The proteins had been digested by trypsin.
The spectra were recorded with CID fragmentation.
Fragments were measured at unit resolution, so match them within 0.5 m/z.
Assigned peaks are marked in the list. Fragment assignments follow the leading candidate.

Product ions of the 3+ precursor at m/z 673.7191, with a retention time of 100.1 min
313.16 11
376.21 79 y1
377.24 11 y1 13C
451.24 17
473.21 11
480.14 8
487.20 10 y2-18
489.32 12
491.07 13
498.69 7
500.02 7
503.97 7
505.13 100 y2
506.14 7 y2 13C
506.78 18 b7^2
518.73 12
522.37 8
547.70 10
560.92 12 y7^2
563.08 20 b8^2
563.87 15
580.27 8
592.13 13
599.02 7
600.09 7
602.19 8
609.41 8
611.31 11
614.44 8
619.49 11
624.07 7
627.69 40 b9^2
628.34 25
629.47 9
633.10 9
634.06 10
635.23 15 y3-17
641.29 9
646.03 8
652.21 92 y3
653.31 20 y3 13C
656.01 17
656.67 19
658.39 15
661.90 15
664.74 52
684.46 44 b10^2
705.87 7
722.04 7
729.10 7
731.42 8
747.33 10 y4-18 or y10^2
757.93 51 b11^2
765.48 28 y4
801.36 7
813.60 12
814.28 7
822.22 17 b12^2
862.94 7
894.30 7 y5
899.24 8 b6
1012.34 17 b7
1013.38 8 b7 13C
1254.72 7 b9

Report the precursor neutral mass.
That works out to 2018.135 Da: (m/z − 1.00728) × 3.

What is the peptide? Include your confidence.
[TMT6plex]-PLSENELLELFEK[TMT6plex] (0.99)

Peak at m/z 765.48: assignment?
The ion y4 accounts for m/z 765.48: the last 4 residues (LFEK), charge 1+.

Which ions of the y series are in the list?
y1, y2, y3, y4, y5 and y7.

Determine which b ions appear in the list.
b6, b7, b8, b9, b10, b11 and b12.